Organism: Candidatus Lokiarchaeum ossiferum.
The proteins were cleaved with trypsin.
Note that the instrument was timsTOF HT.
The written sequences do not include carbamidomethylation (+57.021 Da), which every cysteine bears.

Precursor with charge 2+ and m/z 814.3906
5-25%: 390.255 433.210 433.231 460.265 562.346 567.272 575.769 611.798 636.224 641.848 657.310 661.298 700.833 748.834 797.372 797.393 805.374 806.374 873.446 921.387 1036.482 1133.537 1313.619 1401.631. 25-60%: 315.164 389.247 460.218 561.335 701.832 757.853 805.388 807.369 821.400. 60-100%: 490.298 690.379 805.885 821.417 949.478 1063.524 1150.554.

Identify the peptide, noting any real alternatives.
  INSYSNQMEATLTR (prob. 99%)

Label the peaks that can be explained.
{"389.247": "y3", "490.298": "y4", "561.335": "y5", "690.379": "y6", "821.417": "y7", "949.478": "y8", "1063.524": "y9", "1150.554": "y10", "575.769": "y10 2+", "1313.619": "y11", "657.310": "y11 2+", "700.833": "y12 2+", "757.853": "y13 2+", "315.164": "b3", "807.369": "b7", "1133.537": "y10-NH3", "567.272": "y10-NH3 2+", "748.834": "y13-H2O 2+", "460.218": "b4-H2O", "661.298": "b6-H2O", "921.387": "b8-NH3", "805.388": "precursor-H2O 2+", "805.885": "precursor-NH3 2+"}

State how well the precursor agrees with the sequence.
-0.3 ppm, based on a calculated m/z of 814.3909.

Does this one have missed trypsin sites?
It has none.

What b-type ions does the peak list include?
b3 and b7.